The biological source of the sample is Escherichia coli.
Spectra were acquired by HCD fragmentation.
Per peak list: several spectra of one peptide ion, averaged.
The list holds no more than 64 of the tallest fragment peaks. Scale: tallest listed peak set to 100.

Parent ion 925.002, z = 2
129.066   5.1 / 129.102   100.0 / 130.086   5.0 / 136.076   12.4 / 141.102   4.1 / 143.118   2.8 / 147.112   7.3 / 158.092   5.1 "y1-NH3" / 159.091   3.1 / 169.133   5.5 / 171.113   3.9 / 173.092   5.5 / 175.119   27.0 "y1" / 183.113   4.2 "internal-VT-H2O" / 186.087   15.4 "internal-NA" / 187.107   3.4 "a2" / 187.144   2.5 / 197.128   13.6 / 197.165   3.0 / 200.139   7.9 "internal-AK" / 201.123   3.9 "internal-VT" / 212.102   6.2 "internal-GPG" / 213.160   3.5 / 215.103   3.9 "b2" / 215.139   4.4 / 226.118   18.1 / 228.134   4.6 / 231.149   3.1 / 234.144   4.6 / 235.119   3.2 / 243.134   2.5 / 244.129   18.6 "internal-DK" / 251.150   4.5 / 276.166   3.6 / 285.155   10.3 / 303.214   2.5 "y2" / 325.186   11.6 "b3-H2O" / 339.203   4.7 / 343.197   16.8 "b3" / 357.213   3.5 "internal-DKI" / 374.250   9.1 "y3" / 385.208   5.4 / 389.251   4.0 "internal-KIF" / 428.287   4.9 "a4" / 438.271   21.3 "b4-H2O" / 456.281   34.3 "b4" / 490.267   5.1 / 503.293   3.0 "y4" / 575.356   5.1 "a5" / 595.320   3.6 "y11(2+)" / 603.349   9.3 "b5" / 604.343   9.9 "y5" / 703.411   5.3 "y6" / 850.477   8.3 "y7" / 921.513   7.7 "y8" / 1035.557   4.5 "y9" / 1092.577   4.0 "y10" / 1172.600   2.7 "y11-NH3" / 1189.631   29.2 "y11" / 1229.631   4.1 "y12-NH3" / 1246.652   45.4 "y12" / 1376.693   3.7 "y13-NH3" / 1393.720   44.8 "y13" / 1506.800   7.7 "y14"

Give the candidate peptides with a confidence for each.
VDKIFGPGNAFVTEAKR
ID confidence: 99%

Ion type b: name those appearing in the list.
b2, b3, b4 and b5.